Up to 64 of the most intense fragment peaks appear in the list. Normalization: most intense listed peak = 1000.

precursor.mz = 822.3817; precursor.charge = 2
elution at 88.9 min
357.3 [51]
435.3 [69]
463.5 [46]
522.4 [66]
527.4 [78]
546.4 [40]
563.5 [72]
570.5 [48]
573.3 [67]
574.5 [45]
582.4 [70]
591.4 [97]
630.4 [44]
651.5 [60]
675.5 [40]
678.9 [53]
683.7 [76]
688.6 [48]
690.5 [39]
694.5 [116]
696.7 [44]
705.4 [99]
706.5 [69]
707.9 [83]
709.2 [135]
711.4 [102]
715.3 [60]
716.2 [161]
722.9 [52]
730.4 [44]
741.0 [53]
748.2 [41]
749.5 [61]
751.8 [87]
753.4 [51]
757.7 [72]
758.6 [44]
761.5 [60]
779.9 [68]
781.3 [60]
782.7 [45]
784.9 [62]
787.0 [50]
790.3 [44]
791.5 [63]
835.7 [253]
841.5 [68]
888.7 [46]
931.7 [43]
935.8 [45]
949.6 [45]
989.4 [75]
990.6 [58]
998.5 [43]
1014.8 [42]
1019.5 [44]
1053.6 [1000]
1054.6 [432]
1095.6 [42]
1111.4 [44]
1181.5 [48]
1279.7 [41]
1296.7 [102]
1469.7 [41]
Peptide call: AYLDQPDFMQM(+15.99)LR
Certainty: 95%
Alternative assignments: AYLDQPDFM(+15.99)QMLR 5%
The peaks do not settle the modification site.
Mods: oxidation on M11
Formula: C72H110N18O22S2
Error: +0.3 ppm
Backbone bonds with an ion: 7 of 12
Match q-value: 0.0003
Neutral mass: 1642.749 Da
Fragment annotation, assuming the first:
1053.6  y8
1054.6  y8 isotope
694.5  y5
1296.7  y10
705.4  y11++
591.4  b5
527.4  y8++
841.5  y6
573.3  b5-H2O
787.0  y12++
1469.7  b12
546.4  y4-NH3

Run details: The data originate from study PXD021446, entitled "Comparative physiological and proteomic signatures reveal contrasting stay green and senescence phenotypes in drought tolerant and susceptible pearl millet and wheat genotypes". Organisms in this study: Triticum aestivum and [Pennisetum] glaucum subsp. monodii. Conditions of this sample: extract: total protein, SDS-PAGE pre-fractionated, in-gel tryptic digest. Proteins were cut into peptides with trypsin. MS instrument: LTQ Orbitrap Elite | fragmentation: CID. Fragment m/z values are accurate only to about 0.5.